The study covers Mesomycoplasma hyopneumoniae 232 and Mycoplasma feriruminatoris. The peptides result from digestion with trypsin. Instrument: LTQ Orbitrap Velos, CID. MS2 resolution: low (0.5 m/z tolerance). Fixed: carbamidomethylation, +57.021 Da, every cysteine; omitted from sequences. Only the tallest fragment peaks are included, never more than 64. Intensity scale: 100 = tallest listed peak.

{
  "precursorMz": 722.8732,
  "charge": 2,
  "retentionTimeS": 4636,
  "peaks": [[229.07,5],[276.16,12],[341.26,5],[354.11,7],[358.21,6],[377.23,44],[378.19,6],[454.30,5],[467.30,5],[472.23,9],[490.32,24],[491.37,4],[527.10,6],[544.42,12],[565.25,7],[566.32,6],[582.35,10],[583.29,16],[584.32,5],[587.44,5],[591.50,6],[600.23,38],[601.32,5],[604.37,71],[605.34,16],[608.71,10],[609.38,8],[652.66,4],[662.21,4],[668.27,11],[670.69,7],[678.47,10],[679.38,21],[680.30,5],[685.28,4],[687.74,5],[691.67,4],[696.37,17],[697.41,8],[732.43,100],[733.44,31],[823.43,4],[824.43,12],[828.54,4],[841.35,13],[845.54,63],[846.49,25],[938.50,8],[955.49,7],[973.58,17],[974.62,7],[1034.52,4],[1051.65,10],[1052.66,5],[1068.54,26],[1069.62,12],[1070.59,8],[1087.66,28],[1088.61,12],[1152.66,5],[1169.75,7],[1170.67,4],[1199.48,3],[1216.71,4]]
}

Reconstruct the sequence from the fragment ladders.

A precursor at m/z 722.8732 with charge 2+ means a neutral mass of 1443.732 Da.

The y series goes from the C-terminus, and its starting value is water plus a proton (19.018):
y2 276.16: +257.14 = a gap that fits A + W, or C(+57.02) + P, or E + K/Q, or R + T (order open)
y3 377.23: +101.07 = T
y4 490.32: +113.09 = L/I
y5 604.37: +114.05 = N
y6 732.43: +128.06 = K/Q
y7 845.54: +113.11 = L/I
y8 973.58: +128.04 = K/Q
y9 1087.66: +114.08 = N
y10 1216.71: +129.05 = E
From the last y ion to the whole peptide (MH+): 228.03 = a gap that fits D + L/I, or E + V, or M + P, or N + N (order open)

b ladder as read from the N-terminus, with a proton (1.007) as the base:
b2 229.07: +228.06 = a gap that fits D + L/I, or E + V, or M + P, or N + N (order open)
b3 358.21: +129.14 = E
b4 472.23: +114.02 = N
b5 600.23: +128.00 = K/Q
b7 841.35: +241.12 = a gap that fits K/Q + L/I (order open)
b8 955.49: +114.14 = N
b9 1068.54: +113.05 = L/I
b10 1169.75: +101.21 = T
Going from the last b ion to the whole peptide (MH+ minus water): 256.98 = a gap that fits A + W, or C(+57.02) + P, or E + K/Q, or R + T (order open)

The steps fix (228.06 Da)EN(K/Q)L(K/Q)NLT(257.14 Da), where a mass stands for residues that they leave open. L is written for L/I.

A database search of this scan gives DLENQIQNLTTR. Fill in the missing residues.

DL accounts for the 228.06 gap (calc. 228.111).
TR accounts for the 257.14 gap (calc. 257.149).
Calculated mass 1443.732 Da; observed 1443.732 Da.

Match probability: 99%
Assigned peaks:
229.07 b2+
276.16 y2+
358.21 b3+
377.23 y3+
378.19 y3+ 13C
454.30 b4-H2O+
472.23 b4+
490.32 y4+
491.37 y4+ 13C
544.42 y9++
582.35 b5-H2O+
583.29 b5-NH3+
584.32 b5-NH3+ 13C
600.23 b5+
601.32 b5+ 13C
604.37 y5+
605.34 y5+ 13C
608.71 y10++
696.37 b6-NH3+
697.41 b6-NH3+ 13C
732.43 y6+
733.44 y6+ 13C
823.43 b7-H2O+
824.43 b7-NH3+
828.54 y7-NH3+
841.35 b7+
845.54 y7+
846.49 y7+ 13C
938.50 b8-NH3+
955.49 b8+
973.58 y8+
974.62 y8+ 13C
1068.54 b9+
1087.66 y9+
1088.61 y9+ 13C
1152.66 b10-NH3+
1169.75 b10+
1170.67 b10+ 13C
1216.71 y10+